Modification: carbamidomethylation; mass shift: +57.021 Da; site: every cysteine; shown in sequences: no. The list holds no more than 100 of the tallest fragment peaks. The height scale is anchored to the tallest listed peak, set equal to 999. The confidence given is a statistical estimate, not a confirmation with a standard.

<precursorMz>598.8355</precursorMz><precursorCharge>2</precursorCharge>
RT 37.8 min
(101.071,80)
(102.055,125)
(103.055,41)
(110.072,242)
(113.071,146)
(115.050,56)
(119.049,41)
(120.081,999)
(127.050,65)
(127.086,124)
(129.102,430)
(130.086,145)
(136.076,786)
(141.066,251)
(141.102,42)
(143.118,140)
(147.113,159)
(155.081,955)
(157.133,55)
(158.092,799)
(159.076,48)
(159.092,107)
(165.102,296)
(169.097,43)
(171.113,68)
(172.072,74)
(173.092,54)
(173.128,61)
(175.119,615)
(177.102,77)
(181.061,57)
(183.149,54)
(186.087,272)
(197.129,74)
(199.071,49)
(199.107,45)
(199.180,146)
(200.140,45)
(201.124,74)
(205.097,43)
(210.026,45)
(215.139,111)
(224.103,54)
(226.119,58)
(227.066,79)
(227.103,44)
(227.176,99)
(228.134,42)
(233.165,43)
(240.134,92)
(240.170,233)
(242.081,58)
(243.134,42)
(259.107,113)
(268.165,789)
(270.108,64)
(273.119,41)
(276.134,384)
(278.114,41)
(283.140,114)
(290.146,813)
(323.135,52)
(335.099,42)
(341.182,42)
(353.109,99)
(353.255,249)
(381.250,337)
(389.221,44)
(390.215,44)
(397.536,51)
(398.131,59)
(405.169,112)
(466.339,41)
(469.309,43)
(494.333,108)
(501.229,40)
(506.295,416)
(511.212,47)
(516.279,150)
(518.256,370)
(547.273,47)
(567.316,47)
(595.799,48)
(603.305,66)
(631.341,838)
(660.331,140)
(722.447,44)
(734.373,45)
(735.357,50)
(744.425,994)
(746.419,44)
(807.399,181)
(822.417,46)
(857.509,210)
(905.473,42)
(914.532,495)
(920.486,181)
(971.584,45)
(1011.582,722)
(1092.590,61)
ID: NAPGIIIIDDR (99%)
Molecular formula: C52H89N15O17; Precursor mass error: +0.3 ppm; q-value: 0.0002; Observed mass: 1195.656 Da
Fragment assignments: 158.092 a2; 175.119 y1; 186.087 b2; 226.119 int. APG; 268.165 int. PGI; 273.119 y2-NH3; 283.140 b3; 290.146 y2; 323.135 b4-NH3; 381.250 int. PGII; 405.169 y3; 494.333 int. PGIII; 501.229 y4-NH3; 506.295 y9++; 518.256 y4; 631.341 y5; 744.425 y6; 857.509 y7; 914.532 y8; 1011.582 y9

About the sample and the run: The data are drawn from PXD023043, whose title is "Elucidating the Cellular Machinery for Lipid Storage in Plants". Sample source (organism): Nicotiana benthamiana. Experimental condition: material: leaf GFP affinity capture eluate; extract: GFP-Trap pull-down, in-gel trypsin digest. Proteins were cut into peptides with trypsin. The mass spectrometer was Q Exactive.